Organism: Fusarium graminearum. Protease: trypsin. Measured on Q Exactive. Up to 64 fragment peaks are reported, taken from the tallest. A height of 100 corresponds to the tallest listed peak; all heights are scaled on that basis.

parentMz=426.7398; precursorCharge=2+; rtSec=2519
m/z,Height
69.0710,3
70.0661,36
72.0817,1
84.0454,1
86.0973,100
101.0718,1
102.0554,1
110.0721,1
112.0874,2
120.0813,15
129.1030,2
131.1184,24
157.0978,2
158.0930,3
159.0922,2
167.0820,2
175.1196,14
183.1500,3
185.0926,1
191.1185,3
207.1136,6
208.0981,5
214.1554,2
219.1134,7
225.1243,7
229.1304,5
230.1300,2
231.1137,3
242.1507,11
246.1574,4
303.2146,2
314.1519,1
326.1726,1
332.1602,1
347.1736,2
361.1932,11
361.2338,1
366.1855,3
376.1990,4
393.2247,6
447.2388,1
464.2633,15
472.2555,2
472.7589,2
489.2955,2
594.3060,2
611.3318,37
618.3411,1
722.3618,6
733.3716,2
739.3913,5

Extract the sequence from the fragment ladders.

Precursor: m/z 426.7398; charge: 2+; neutral mass: 851.465 Da.

y ions read from the C-terminal end; the starting point is water plus a proton (19.018):
y1 175.1196: +156.1018 = R
y2 246.1574: +71.0378 = A
y3 393.2247: +147.0673 = F
y4 464.2633: +71.0386 = A
y5 611.3318: +147.0685 = F
y6 739.3913: +128.0595 = Q
MH+ minus the last y ion: 113.08 = L/I

Result: IQFAFAR, 851.465 Da (calculated). Note that the steps do not separate L from I.

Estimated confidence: 99%
Peak annotations: 84.0454 [immonium Q-17], 86.0973 [immonium L/I], 101.0718 [immonium Q], 112.0874 [immonium R-17], 120.0813 [immonium F], 158.0930 [y1-17], 175.1196 [y1], 191.1185 [FA-28 internal], 214.1554 [a2], 219.1134 [FA internal], 225.1243 [b2-17], 229.1304 [y2-17], 242.1507 [b2], 246.1574 [y2], 347.1736 [QFA internal], 366.1855 [FAF internal], 376.1990 [y3-17], 393.2247 [y3], 447.2388 [y4-17], 464.2633 [y4], 594.3060 [y5-17], 611.3318 [y5], 722.3618 [y6-17], 739.3913 [y6]